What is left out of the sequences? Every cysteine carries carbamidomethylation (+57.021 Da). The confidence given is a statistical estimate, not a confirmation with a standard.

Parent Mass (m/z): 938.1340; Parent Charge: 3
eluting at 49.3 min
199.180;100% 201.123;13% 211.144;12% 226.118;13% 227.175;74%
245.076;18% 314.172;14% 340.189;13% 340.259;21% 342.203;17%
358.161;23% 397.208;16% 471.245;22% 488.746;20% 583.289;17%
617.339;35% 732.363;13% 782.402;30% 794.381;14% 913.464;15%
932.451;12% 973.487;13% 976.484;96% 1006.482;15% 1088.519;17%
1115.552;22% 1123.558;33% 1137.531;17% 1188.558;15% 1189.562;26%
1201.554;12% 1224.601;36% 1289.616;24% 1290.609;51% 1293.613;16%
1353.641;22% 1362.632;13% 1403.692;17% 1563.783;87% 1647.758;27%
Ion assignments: 199.180 a2, 211.144 int. PL, 227.175 b2, 314.172 int. LAE, 340.189 int. EPL, 340.259 b3, 397.208 int. GEPL, 488.746 y8(2+), 617.339 y5, 732.363 y6, 782.402 y13(2+), 932.451 y16(2+), 976.484 y8, 1123.558 y9, 1201.554 y20(2+), 1224.601 y10, 1293.613 y22(2+), 1353.641 y11, 1563.783 y13
Matches:
1. LILAEFDFNGEPLETFPFDQGKER (very likely)
Mods: none; Elemental formula: C130H190N30O40; Calculated monoisotopic mass: 2811.3756 Da; Explained intensity: 62%; Backbone bonds with an ion: 11 of 23; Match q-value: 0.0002; Observed mass: 2811.380 Da; Residues whose order the peaks leave open: E5-F8, N9-E11, P12-L13, P17-F18, Q20-R24

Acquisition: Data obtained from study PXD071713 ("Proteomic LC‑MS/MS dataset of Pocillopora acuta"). The origin of the sample is Pocillopora acuta. Experimental condition: material: whole larvae (pool of 10); time: stage 4 settler. Enzyme: trypsin. Tandem mass spectra were obtained on Q Exactive HF by means of HCD fragmentation.